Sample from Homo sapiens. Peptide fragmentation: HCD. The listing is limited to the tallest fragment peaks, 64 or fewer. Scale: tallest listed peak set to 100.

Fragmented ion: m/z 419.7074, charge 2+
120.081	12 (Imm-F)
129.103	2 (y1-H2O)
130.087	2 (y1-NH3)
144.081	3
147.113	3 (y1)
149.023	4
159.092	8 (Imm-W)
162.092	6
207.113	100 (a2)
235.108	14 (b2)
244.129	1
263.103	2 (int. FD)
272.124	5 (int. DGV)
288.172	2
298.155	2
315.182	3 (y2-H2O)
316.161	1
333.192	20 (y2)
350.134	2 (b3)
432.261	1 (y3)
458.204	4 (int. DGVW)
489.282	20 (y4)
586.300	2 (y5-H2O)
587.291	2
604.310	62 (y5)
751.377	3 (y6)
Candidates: {"SFDGVWK": "99%"}
Modified residues: none | Calculated monoisotopic mass: 837.4021 Da | Intensity explained: 92% | Bond coverage: 6 of 6 | Protein's organism: Homo sapiens | Measured neutral mass: 837.400 Da